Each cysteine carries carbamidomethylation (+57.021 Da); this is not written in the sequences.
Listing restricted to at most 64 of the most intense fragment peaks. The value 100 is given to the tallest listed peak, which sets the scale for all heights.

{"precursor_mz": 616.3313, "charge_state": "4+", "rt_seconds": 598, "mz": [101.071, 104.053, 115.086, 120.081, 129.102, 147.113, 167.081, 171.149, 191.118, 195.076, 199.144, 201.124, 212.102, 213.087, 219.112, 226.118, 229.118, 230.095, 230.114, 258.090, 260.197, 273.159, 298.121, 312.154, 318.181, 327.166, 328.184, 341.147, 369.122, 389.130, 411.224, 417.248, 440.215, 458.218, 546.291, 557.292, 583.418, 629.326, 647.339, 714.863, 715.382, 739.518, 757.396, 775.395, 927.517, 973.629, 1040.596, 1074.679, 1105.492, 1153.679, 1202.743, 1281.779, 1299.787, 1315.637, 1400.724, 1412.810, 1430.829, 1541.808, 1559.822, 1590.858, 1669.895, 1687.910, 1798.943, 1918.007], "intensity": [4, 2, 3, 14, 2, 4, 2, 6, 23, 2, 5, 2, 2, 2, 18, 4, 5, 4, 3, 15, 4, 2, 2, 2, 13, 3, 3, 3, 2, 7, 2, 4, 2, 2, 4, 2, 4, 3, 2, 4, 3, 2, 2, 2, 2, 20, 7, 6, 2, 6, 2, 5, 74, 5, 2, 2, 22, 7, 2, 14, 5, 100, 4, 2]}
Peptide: AFVVETQPCMPQTPHRPLILK
Certainty: 0.99
Mods: only the fixed ones
Molecular formula: C111H180N30O29S2
Monoisotopic mass: 2461.2974 Da
Precursor mass error: -0.5 ppm
Share of listed intensity explained: 85%
Bond coverage: 16 of 20
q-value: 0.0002
Precursor neutral mass: 2461.296 Da
Residues the ladder does not order: A1-F2, P14-H15, P17-I19
Peaks accounted for: 147.113 y1, 260.197 y2, 583.418 y5, 739.518 y6, 973.629 y8, 1074.679 y9, 1202.743 y10, 1299.787 y11, 1430.829 y12, 1590.858 y13, 1687.910 y14, 219.112 b2, 318.181 b3, 417.248 b4, 546.291 b5, 647.339 b6, 775.395 b7, 129.102 y1-H2O, 1281.779 y11-H2O, 1412.810 y12-H2O, 1669.895 y14-H2O, 1798.943 y15-NH3, 629.326 b6-H2O, 191.118 a2, 171.149 int. VV-CO, 199.144 int. VV, 201.124 int. VE-CO, 212.102 int. TQ-H2O, 226.118 int. QP, 229.118 int. VE, 230.095 int. PC-CO, 230.114 int. TQ, 258.090 int. PC, 327.166 int. TQP, 328.184 int. VVE, 389.130 int. PCM, 101.071 imm(Q), 104.053 imm(M), 120.081 imm(F)

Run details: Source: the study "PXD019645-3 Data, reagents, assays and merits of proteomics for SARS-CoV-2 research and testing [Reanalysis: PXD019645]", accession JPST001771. Sample conditions: material: cells. Cleaved with trypsin. What were the spectra measured on? Orbitrap Fusion Lumos.